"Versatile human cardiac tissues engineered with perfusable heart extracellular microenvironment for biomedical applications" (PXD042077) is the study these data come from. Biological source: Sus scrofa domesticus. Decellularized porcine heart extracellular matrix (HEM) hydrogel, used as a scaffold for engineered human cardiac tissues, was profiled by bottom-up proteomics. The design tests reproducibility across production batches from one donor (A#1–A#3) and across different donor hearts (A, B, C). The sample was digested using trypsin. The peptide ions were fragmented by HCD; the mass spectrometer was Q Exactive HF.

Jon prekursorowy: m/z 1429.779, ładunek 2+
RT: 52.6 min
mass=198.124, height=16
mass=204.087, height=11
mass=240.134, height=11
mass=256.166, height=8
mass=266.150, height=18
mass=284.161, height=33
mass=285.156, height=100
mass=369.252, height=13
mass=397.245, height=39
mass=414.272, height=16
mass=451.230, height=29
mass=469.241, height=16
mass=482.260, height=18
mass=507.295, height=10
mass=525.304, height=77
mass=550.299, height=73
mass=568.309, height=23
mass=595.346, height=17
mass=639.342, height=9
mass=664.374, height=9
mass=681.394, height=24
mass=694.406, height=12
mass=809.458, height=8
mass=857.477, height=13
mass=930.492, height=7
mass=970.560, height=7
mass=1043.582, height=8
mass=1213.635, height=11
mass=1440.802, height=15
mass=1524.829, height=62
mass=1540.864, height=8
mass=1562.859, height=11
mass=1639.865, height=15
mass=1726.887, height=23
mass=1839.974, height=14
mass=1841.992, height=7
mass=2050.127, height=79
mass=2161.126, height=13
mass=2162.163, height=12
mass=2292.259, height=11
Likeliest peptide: [+57.0215]-LNPSVLQPILSDPTLNELYVISTFK, 70%
Matched peaks: PSV-H2O internal 266.150 | PSV internal 284.161 | b2+ 285.156 | PSVL internal 397.245 | b4-H2O+ 451.230 | b4+ 469.241 | y4+ 482.260 | PSVLQ internal 525.304 | b5-H2O+ 550.299 | b5+ 568.309 | y5+ 595.346 | b6-NH3+ 664.374 | b6+ 681.394 | y6+ 694.406 | b7+ 809.458 | y7+ 857.477 | y8+ 970.560 | y10+ 1213.635 | y13+ 1524.829 | y14+ 1639.865 | y15+ 1726.887 | y16+ 1839.974 | y18+ 2050.127 | y19-NH3+ 2161.126